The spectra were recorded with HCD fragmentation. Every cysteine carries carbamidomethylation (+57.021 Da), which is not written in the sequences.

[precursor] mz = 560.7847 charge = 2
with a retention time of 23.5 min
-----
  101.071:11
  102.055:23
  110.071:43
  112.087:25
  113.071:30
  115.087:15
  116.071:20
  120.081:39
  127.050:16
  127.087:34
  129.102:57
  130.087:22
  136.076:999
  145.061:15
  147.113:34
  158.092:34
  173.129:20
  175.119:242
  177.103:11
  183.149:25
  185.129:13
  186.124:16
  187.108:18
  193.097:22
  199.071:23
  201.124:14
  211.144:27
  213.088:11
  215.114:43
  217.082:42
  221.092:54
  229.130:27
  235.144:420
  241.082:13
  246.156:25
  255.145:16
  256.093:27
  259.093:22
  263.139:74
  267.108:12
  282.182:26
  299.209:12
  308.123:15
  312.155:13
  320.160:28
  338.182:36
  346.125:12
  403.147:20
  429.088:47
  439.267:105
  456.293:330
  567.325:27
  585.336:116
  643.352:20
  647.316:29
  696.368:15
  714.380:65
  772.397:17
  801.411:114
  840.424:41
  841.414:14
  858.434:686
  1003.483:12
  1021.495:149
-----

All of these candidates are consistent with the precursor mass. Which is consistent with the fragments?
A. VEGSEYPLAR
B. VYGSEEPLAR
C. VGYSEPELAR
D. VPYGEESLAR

Answer: B, VYGSEEPLAR. A count of matched b and y ions gives 4 for A, 10 for B, 7 for C and 3 for D.

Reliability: 0.99
Annotated peaks: 102.06: imm(E) | 112.09: imm(R-NH3) | 127.05: int GS-H2O | 136.08: imm(Y) | 145.06: int GS | 158.09: y1-NH3 | 175.12: y1 | 183.15: int PL-CO | 185.13: int LA | 193.10: int YG-CO | 199.07: int SE-H2O | 211.14: int PL | 217.08: int SE | 221.09: int YG | 229.13: y2-NH3 | 235.14: a2 | 241.08: int EE-H2O | 246.16: y2 | 259.09: int EE | 263.14: b2 | 282.18: int PLA | 308.12: int YGS | 320.16: b3 | 346.13: int SEE | 403.15: int GSEE | 439.27: y4-NH3 | 456.29: y4 | 567.33: y5-H2O | 585.34: y5 | 696.37: y6-H2O | 714.38: y6 | 801.41: y7 | 840.42: y8-H2O | 858.43: y8 | 1003.48: y9-H2O | 1021.50: y9